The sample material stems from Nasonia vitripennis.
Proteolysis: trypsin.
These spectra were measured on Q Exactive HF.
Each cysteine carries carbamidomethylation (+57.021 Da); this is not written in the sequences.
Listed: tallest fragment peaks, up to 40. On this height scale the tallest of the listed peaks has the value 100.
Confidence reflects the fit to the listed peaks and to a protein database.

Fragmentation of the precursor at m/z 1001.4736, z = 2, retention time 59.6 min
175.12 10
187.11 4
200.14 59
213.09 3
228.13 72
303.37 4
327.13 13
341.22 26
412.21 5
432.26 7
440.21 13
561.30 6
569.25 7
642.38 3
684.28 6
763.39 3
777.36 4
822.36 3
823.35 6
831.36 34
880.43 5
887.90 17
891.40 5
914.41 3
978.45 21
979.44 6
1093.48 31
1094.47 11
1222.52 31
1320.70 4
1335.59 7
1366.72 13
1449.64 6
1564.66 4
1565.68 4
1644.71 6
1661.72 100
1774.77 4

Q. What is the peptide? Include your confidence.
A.
* NILPDNLEDSNTDEGTVR (firm, 99%)

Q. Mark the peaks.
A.
175.12 y1+
200.14 a2+
213.09 internal-PD
228.13 b2+
327.13 internal-PDN
341.22 b3+
432.26 y4+
440.21 internal-LPDN
561.30 y5+
569.25 internal-PDNLE
684.28 internal-PDNLED
763.39 b7-NH3+
777.36 y7+
822.36 y15-H2O++
831.36 y15++
887.90 y16++
891.40 y8+
978.45 y9+
1093.48 y10+
1222.52 y11+
1335.59 y12+
1449.64 y13+
1564.66 y14+
1644.71 y15-NH3+
1661.72 y15+

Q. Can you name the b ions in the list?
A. b2 and b3.

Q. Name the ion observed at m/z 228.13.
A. Assignment for m/z 228.13: b2+, i.e. the first 2 residues (NI), charge 1+.

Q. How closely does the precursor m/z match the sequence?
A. From the calculated m/z, 1001.4716, an error of +2.0 ppm follows.